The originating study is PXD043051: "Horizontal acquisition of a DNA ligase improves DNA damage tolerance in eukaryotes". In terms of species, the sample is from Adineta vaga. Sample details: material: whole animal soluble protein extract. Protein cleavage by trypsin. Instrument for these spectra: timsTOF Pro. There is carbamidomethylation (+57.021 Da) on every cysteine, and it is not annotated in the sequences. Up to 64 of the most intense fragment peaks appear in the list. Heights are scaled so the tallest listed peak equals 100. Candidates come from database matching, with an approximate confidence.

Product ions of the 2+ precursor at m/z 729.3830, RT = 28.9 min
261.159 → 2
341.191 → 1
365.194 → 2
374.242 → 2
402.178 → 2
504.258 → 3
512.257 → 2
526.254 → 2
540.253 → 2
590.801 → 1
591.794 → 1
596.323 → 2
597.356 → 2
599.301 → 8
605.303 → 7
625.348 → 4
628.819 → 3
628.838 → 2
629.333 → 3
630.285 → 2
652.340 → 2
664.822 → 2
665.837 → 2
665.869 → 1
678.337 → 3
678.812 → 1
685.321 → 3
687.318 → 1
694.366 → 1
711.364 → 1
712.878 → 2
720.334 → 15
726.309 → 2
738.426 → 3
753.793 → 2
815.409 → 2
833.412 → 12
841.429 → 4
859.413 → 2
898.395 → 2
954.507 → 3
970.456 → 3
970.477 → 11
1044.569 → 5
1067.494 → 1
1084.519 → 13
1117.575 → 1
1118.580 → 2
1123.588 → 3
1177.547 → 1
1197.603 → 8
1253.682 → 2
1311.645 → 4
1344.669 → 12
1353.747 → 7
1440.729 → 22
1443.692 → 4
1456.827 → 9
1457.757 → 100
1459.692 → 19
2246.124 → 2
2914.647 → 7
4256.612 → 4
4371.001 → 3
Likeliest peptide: IFINHIDTYHGK (0.99)
PTMs: none
Formula: C68H100N18O18
Precursor mass error: +3.5 ppm
Cleavages seen: 10 of 11
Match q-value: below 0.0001
Neutral mass: 1456.751 Da
Order not shown by the fragments: H10-G11
Matched peaks:
b2	261.16
y3	341.19
internal-INH	365.19
b3	374.24
internal-TYH	402.18
y4	504.26
y10-NH3(2+)	590.80
y10(2+)	599.30
y5	605.30
b5	625.35
y6	720.33
b6	738.43
y7-H2O	815.41
y7	833.41
b8	954.51
y8	970.48
y9-NH3	1067.49
y9	1084.52
b9	1117.58
y10	1197.60
b11	1311.65
y11	1344.67
parent	1457.76